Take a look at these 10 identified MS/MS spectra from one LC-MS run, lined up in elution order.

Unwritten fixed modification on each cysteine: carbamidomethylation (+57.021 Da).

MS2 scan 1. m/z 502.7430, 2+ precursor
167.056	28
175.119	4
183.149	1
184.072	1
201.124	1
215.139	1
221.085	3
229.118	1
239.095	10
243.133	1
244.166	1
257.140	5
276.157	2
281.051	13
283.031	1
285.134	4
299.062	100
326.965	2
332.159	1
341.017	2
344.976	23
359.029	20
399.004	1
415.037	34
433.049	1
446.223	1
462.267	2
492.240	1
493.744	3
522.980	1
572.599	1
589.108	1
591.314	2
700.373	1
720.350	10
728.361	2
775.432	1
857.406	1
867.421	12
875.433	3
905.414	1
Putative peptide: HFEELSSR
Certainty: strong, 90%
Source protein: Probable DNA double-strand break repair Rad50 ATPase (rad50, O67124)
Organism: Aquifex aeolicus
Labelled peaks:
175.12: y1+
462.27: y4+
591.31: y5+
720.35: y6+
867.42: y7+
285.13: b2+
332.16: y3-NH3+
257.14: a2+

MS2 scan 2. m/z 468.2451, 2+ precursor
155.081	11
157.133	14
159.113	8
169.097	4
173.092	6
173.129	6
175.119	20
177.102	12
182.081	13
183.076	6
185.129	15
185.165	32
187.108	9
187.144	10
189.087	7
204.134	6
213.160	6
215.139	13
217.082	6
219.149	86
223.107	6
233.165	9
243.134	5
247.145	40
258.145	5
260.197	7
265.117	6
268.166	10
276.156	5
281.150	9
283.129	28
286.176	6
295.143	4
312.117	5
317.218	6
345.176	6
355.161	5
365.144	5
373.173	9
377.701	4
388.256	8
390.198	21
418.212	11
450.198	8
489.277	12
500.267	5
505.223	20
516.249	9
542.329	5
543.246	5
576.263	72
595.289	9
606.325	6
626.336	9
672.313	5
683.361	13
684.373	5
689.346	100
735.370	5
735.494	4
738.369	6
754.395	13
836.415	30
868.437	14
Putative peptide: VFIADNEK
Certainty: very strong, 99%
Source protein: ATPase dynein-related AAA domain-containing protein (aq_2011, O67811)
Organism: Aquifex aeolicus
Labelled peaks:
276.16: y2+
390.20: y3+
505.22: y4+
576.26: y5+
689.35: y6+
345.18: y6++
836.42: y7+
247.15: b2+
258.15: y2-H2O+
373.17: y3-NH3+
672.31: y6-NH3+
219.15: a2+
157.13: int. IA-CO
185.13: int. IA

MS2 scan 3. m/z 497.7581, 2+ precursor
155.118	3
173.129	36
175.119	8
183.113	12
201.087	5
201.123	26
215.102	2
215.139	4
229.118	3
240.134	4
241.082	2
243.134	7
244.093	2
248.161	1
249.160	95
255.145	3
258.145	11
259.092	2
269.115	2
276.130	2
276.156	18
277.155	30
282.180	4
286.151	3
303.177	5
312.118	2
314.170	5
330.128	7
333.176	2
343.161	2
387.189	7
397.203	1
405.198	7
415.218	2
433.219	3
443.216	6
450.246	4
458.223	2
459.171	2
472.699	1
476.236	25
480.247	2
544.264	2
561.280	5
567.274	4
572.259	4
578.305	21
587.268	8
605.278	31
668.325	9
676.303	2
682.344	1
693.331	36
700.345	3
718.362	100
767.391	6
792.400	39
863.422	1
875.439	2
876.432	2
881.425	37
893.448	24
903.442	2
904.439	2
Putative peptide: LYLEAEEK
Certainty: very strong, 99%
Source protein: Proline--tRNA ligase (proS, O66690)
Organism: Aquifex aeolicus
Labelled peaks:
276.16: y2+
405.20: y3+
476.24: y4+
605.28: y5+
718.36: y6+
881.43: y7+
277.16: b2+
258.15: y2-H2O+
387.19: y3-H2O+
458.22: y4-H2O+
587.27: y5-H2O+
700.35: y6-H2O+
863.42: y7-H2O+
249.16: a2+
201.09: int. EA
215.14: int. LE-CO
241.08: int. EE-H2O
243.13: int. LE
259.09: int. EE
312.12: int. EAE-H2O
314.17: int. LEA
330.13: int. EAE
443.22: int. LEAE
459.17: int. EAEE
Probably mixed in: VTVDQFQR (2+), giving y1+ 175.12, b2+ 201.12, y2+ 303.18, b4+ 415.22, y3+ 450.25, y4+ 578.31, y5+ 693.33, y6+ 792.40, y7+ 893.45

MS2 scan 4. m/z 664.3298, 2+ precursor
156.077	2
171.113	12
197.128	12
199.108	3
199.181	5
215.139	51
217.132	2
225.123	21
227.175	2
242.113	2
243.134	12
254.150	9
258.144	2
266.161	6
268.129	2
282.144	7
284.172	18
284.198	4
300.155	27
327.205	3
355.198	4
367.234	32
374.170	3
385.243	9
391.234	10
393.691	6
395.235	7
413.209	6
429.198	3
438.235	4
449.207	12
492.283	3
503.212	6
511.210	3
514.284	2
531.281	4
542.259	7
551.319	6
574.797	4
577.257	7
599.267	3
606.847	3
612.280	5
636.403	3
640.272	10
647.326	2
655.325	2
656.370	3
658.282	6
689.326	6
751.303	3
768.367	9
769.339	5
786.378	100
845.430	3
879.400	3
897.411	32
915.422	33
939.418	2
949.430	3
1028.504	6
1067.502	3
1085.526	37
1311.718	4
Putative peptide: ELGIEPFEEHK
Certainty: very strong, 99%
Source protein: N(4)-bis(aminopropyl)spermidine synthase (bpsA, O67635)
Organism: Aquifex aeolicus
Labelled peaks:
284.17: y2+
542.26: y4+
689.33: y5+
786.38: y6+
393.69: y6++
915.42: y7+
1028.50: y8+
1085.53: y9+
243.13: b2+
300.16: b3+
266.16: y2-H2O+
768.37: y6-H2O+
897.41: y7-H2O+
449.21: y7-H2O++
225.12: b2-H2O+
282.14: b3-H2O+
215.14: a2+
655.33: precursor-H2O++
171.11: int. LG
284.20: int. LGI
374.17: int. EPF
503.21: int. EPFE
640.27: int. PFEEH

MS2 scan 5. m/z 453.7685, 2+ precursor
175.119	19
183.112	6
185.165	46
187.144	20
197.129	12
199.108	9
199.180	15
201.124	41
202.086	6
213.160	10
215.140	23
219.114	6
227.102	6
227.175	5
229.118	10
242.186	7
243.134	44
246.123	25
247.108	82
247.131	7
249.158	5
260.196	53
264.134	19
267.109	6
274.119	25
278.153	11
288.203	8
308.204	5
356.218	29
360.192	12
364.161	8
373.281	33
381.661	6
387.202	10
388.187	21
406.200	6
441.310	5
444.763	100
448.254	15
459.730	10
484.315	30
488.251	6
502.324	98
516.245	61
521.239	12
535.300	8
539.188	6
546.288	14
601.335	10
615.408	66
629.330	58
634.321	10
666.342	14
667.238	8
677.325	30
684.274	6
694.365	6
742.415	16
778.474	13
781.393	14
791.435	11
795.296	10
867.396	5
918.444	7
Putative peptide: QYIELLK
Certainty: very strong, 99%
Source protein: ATP-dependent protease ATPase subunit HslU (hslU, O66574)
Organism: Aquifex aeolicus
Labelled peaks:
260.20: y2+
373.28: y3+
502.32: y4+
615.41: y5+
308.20: y5++
778.47: y6+
242.19: y2-H2O+
484.32: y4-H2O+
274.12: b2-H2O+
387.20: b3-H2O+
388.19: b3-NH3+
516.25: b4-H2O+
629.33: b5-H2O+
742.42: b6-H2O+
264.13: a2+
444.76: precursor-H2O++
199.18: int. LL-CO
215.14: int. IE-CO
227.18: int. LL
243.13: int. IE
356.22: int. IEL
406.20: int. YIE

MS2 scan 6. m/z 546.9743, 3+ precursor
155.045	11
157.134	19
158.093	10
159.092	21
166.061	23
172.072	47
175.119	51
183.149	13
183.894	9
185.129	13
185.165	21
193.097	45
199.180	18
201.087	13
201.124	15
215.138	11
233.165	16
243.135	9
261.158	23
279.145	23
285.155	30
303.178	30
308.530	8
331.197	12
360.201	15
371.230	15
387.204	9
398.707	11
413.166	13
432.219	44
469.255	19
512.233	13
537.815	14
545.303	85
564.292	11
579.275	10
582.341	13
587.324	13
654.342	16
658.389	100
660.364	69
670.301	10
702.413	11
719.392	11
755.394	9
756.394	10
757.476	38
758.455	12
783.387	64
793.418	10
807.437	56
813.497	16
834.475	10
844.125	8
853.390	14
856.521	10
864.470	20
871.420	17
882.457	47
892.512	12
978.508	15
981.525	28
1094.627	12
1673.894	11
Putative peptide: KEIPDAEVVLIEQR
Certainty: very strong, 99%
Source protein: Flavocytochrome C sulfide dehydrogenase (dhsU, O66598)
Organism: Aquifex aeolicus
Labelled peaks:
175.12: y1+
303.18: y2+
432.22: y3+
545.30: y4+
658.39: y5+
856.52: y7+
371.23: b3+
654.34: b6+
783.39: b7+
882.46: b8+
981.53: b9+
158.09: y1-NH3+
660.36: b12-NH3++
755.39: a7+
201.09: int. AE
215.14: int. EI-CO
243.14: int. EI
413.17: int. PDAE
512.23: int. PDAEV

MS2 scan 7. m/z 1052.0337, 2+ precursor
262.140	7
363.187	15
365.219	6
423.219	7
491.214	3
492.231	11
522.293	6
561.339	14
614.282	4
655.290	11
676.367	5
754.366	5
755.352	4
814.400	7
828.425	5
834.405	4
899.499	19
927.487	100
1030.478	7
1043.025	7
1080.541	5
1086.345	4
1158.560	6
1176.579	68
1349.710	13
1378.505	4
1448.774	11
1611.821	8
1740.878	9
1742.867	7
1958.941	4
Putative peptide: RAEQETLVPPVEVYETDK
Certainty: strong, 90%
Source protein: Small heat shock protein (Class I) (hspC, O67316)
Organism: Aquifex aeolicus
Labelled peaks:
262.14: y2+
363.19: y3+
492.23: y4+
655.29: y5+
754.37: y6+
1176.58: y10+
614.28: b5+
828.43: b7+
927.49: b8+
1349.71: b12+
1448.77: b13+
1611.82: b14+
1740.88: b15+
1158.56: y10-H2O+
899.50: a8+
1043.03: precursor-H2O++
522.29: int. PPVEV

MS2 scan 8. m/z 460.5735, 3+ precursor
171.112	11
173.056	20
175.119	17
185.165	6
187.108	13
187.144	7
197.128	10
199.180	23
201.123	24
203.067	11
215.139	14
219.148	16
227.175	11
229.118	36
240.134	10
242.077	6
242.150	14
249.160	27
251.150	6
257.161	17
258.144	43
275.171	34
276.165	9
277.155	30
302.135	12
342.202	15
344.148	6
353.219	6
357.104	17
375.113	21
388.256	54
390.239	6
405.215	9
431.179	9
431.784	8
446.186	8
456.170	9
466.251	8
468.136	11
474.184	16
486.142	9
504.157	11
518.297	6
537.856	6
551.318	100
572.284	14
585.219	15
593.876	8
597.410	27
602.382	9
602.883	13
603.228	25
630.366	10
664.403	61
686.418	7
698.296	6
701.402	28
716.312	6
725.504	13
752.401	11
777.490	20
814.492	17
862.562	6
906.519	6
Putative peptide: GDSDVEILYLQK
Certainty: very strong, 99%
Source protein: DNA-directed RNA polymerase subunit alpha (rpoA, O66483)
Organism: Aquifex aeolicus
Labelled peaks:
275.17: y2+
388.26: y3+
551.32: y4+
276.17: y4++
664.40: y5+
777.49: y6+
906.52: y7+
173.06: b2+
375.11: b4+
474.18: b5+
603.23: b6+
716.31: b7+
257.16: y2-H2O+
258.14: y2-NH3+
242.08: b3-H2O+
357.10: b4-H2O+
456.17: b5-H2O+
585.22: b6-H2O+
698.30: b7-H2O+
446.19: a5+
199.18: int. IL-CO
201.12: int. VE-CO
203.07: int. DS
227.18: int. IL
229.12: int. VE
242.15: int. LQ
249.16: int. LY-CO
277.16: int. LY
302.14: int. SDV
342.20: int. VEI
344.15: int. DVE
390.24: int. ILY
405.22: int. YLQ
431.18: int. SDVE
518.30: int. LYLQ

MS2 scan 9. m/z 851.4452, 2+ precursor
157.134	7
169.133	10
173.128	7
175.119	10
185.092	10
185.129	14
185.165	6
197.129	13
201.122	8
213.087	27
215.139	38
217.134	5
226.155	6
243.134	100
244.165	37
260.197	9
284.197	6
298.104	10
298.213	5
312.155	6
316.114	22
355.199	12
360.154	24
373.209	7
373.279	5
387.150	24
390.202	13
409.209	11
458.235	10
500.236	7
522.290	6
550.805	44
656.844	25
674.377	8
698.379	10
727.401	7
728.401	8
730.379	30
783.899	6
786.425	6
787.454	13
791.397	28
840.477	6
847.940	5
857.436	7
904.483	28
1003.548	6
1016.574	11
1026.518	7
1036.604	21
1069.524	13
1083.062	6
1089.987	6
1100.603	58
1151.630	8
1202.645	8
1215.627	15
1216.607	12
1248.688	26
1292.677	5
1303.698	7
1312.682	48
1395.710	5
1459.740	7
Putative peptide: LEFPDPVISM[Oxidation]AIEPK
Certainty: very strong, 99%
Source protein: Elongation factor G (fusA, O66428)
Organism: Aquifex aeolicus
Labelled peaks:
244.17: y2+
373.21: y3+
791.40: y7+
904.48: y8+
1003.55: y9+
1100.60: y10+
550.81: y10++
1215.63: y11+
1312.68: y12+
656.84: y12++
1459.74: y13+
730.38: y13++
243.13: b2+
390.20: b3+
226.16: y2-H2O+
355.20: y3-H2O+
727.40: y7-CH4SO+
840.48: y8-CH4SO+
1036.60: y10-CH4SO+
1151.63: y11-CH4SO+
1248.69: y12-CH4SO+
698.38: y13-CH4SO++
215.14: a2+
157.13: int. AI-CO
169.13: int. PV-CO
173.13: int. IS-CO
185.09: int. PD-CO
185.13: int. AI
197.13: int. PV
201.12: int. IS
213.09: int. PD
312.16: int. DPV
360.15: int. FPD
409.21: int. PDPV
522.29: int. PDPVI

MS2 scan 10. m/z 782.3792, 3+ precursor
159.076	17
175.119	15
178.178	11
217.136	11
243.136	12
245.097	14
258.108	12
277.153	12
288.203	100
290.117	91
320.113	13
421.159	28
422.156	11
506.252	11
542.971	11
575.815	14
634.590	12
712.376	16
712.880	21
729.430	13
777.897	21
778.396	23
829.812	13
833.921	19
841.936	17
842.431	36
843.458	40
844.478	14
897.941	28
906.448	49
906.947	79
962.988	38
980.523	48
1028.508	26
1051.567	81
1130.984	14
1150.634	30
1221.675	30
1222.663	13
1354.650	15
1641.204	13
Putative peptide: TGMMIEQMAMAVAHNIVNDIR
Certainty: very strong, 99%
Source protein: Sulfide-quinone reductase (sqr, O67931)
Organism: Aquifex aeolicus
Labelled peaks:
175.12: y1+
288.20: y2+
729.43: y6+
843.46: y7+
980.52: y8+
1051.57: y9+
1150.63: y10+
575.82: y10++
1221.68: y11+
712.38: y13++
777.90: y14++
841.94: y15++
906.45: y16++
962.99: y17++
1028.51: y18++
159.08: b2+
290.12: b3+
421.16: b4+
897.94: y16-NH3++
258.11: int. EQ
712.88: y13++ 13C
778.40: y14++ 13C
906.95: y16++ 13C

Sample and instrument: The sample was sourced from Aquifex aeolicus. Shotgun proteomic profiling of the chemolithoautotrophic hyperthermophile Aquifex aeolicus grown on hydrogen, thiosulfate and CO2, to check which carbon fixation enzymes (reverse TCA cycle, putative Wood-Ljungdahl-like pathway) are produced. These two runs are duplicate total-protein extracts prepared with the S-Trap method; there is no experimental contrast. Proteins were subjected to digestion with trypsin. Fragment spectra were generated by HCD and measured on Q Exactive.